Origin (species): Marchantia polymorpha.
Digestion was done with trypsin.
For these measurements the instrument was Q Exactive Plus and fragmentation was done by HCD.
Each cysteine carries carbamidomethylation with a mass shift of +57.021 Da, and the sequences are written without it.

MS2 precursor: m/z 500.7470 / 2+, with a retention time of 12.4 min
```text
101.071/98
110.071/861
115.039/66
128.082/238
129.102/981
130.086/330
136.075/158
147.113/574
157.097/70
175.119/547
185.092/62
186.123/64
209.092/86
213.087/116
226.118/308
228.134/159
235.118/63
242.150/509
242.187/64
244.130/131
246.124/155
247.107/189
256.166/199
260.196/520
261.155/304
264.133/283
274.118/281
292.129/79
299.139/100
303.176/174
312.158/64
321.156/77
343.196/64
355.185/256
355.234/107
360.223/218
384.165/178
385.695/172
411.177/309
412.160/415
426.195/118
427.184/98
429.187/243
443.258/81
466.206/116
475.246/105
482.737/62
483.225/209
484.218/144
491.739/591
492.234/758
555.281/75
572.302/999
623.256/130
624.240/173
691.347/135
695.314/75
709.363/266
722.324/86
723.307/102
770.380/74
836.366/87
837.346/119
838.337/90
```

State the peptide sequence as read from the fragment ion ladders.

The neutral mass of the precursor (m/z 500.7470, 2+) is 999.479 Da.

y-ion ladder, read starting at the C-terminus, from H2O plus a proton (19.018):
y1 147.113: +128.095 = K
y2 261.155: +114.042 = N
y3 360.223: +99.068 = V
y4 475.246: +115.023 = D
y5 572.302: +97.056 = P
y6 709.363: +137.061 = H
Gap between the last y ion and the whole peptide (MH+): 291.12 = possibly Q + Y

The b ions, taken from the N-terminus, build up from a proton (1.007):
b2 292.129: +291.122 = possibly Q + Y
b3 429.187: +137.058 = H

The steps fix [291.122]HPDVNK, where a mass stands for residues that they leave open.

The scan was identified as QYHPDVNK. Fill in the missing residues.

- QY: calculated 291.122, observed 291.122
Peptide mass: 999.477 Da (calculated).

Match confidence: confident, 99%
Labelled peaks: 147.113 is y1, 261.155 is y2, 360.223 is y3, 475.246 is y4, 572.302 is y5, 709.363 is y6, 355.185 is y6^2+, 292.129 is b2, 429.187 is b3, 129.102 is y1-18, 130.086 is y1-17, 244.130 is y2-17, 343.196 is y3-17, 555.281 is y5-17, 691.347 is y6-18, 274.118 is b2-18, 411.177 is b3-18, 412.160 is b3-17, 623.256 is b5-18, 624.240 is b5-17, 722.324 is b6-18, 723.307 is b6-17, 836.366 is b7-18, 837.346 is b7-17, 101.071 is a1, 264.133 is a2, 491.739 is parent-18^2+, 492.234 is parent-17^2+, 185.092 is internal PD-28, 213.087 is internal PD, 235.118 is internal HP, 426.195 is internal PDVN, 110.071 is imm. H, 136.075 is imm. Y